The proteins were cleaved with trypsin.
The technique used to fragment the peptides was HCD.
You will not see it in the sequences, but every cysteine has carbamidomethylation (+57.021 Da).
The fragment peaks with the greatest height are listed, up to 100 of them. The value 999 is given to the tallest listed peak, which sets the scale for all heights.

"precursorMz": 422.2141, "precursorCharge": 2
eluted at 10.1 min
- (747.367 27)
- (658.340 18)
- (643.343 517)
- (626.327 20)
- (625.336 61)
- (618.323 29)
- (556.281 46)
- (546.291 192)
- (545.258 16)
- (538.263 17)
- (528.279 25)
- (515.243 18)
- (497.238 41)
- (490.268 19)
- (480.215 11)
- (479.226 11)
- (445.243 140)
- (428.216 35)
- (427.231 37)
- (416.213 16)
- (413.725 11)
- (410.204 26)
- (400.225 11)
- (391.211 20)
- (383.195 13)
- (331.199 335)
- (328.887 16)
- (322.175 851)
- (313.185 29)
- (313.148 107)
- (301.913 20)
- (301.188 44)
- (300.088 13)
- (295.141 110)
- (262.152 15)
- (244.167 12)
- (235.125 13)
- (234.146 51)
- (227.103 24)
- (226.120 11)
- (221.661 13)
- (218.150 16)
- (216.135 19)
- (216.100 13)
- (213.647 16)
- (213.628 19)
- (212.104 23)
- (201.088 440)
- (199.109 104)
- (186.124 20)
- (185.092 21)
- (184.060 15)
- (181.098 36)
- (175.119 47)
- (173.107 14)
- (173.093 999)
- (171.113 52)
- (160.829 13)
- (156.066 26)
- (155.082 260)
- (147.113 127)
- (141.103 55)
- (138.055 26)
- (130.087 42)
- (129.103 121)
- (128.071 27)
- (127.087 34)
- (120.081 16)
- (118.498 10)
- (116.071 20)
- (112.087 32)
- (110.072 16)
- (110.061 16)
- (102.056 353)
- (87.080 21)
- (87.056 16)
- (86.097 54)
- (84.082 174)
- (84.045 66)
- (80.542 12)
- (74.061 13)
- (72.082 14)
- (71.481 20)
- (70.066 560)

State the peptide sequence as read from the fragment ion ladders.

A neutral mass of 842.414 Da follows from the precursor at m/z 422.2141 with charge 2+.

y-ion series, C-terminus onward, starting at 19.018 (water plus a proton):
y1 147.113: +128.095 = K
y2 234.146: +87.033 = S
y3 331.199: +97.053 = P
y4 445.243: +114.044 = N
y5 546.291: +101.048 = T
y6 643.343: +97.052 = P
Difference between MH+ and the last y ion: 200.08 = possibly A + E (order not shown)

What the steps support is [gap 200.08]PTNPSK; they leave the rest open.

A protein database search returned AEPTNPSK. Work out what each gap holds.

- AE: calculated 200.080, observed 200.08
The peptide's calculated mass is 842.413 Da.

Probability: 99%
What each peak is:
70.066 P immonium
74.061 T immonium
84.045 E-H2O immonium
84.082 K-NH3 immonium
87.056 N immonium
102.056 E immonium
129.103 y1-H2O
130.087 y1-NH3
147.113 y1
171.113 int. PT-CO
173.093 a2
181.098 int. PT-H2O
185.092 int. PS
199.109 int. PT
201.088 b2
212.104 int. NP
216.100 int. TN
216.135 y2-H2O
227.103 int. EP
234.146 y2
313.185 y3-H2O
322.175 y6++
331.199 y3
410.204 int. PTNP
427.231 y4-H2O
428.216 y4-NH3
445.243 y4
497.238 int. PTNPS
528.279 y5-H2O
546.291 y5
625.336 y6-H2O
643.343 y6